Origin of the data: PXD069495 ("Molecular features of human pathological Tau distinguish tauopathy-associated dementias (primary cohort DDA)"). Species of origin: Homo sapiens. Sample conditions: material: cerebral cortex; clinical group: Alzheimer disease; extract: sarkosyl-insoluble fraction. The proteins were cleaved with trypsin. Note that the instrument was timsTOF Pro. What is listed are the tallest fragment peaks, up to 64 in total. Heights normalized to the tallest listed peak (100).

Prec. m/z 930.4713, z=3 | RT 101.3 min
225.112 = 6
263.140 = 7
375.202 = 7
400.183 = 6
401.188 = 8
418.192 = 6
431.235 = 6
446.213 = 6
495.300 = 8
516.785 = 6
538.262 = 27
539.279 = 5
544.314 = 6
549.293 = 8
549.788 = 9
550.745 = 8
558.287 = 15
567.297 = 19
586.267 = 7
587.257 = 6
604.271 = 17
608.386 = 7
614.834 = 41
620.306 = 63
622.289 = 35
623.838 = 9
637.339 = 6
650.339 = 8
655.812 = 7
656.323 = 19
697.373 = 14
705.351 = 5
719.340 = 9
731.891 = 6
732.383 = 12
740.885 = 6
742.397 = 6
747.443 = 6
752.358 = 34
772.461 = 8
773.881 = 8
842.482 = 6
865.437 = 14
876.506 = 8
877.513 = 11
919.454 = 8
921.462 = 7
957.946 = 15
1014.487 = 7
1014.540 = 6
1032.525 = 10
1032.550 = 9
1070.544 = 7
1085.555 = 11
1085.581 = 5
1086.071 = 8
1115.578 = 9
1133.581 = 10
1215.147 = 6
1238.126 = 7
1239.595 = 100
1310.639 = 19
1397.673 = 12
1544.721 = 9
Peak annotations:
m/z 446.213: b8++
m/z 495.300: y9++
m/z 549.293: y5
m/z 650.339: y6
m/z 876.506: y8
m/z 1070.544: b19++
Proposed peptide: GHWANPDLASSLQYEMLLLTDSISK
Match confidence: tentative
Close rivals: -
Probably mixed in: SQTTGFPSLITIFSAPNYLDVYNNK, charge 3, m/z 930.80; its peaks: y3 375.202, y4 538.262, b6 622.289, y5 637.339, b7 719.340, y6 752.358, b9 919.454, b10 1032.550, y11 1310.639, y12 1397.673